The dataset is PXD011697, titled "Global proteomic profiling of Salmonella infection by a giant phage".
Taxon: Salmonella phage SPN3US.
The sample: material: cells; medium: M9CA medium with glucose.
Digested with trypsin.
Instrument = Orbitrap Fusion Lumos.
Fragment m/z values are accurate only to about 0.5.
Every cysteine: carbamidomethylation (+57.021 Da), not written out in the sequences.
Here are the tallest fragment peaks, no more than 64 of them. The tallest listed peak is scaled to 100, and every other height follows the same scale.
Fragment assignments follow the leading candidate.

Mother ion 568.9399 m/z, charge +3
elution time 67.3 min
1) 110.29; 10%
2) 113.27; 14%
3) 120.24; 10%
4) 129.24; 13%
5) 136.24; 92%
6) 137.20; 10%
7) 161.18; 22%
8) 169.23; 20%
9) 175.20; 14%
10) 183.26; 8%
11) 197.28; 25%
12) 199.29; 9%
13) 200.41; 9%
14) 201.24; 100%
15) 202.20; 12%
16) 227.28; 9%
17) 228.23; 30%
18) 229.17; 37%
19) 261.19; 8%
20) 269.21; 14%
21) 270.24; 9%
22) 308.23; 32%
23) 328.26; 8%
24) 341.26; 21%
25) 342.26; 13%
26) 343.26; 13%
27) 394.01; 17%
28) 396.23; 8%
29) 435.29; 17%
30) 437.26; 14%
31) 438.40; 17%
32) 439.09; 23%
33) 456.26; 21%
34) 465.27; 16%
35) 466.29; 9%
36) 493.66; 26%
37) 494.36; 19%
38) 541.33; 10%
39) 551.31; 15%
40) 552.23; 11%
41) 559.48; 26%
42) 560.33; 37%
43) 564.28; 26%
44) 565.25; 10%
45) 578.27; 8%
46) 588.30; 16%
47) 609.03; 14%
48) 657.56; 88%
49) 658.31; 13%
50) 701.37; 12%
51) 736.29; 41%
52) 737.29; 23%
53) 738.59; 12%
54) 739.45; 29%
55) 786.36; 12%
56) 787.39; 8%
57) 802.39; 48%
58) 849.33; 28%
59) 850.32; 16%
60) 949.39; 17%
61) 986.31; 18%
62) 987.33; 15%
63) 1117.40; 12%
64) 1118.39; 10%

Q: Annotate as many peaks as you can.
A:
| m/z | ion |
|---|---|
| 175.20 | y1 |
| 435.29 | y3 |
| 564.28 | y4 |
| 736.29 | y6 |
| 849.33 | y7 |
| 986.31 | y8 |
| 493.66 | y8(2+) |
| 1117.40 | y9 |
| 559.48 | y9(2+) |
| 609.03 | y10(2+) |
| 657.56 | y11(2+) |
| 229.17 | b2 |
| 588.30 | b5 |
| 701.37 | b6-H2O |
| 201.24 | a2 |
| 560.33 | a5 |
| 136.24 | imm Y |
| 565.25 | y4 iso1 |
| 737.29 | y6 iso1 |
| 850.32 | y7 iso1 |
| 1118.39 | y9 iso1 |

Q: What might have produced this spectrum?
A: DLYPVMHIGDEPYR
Confidence in the match: very high, 99%
Could also be: nothing close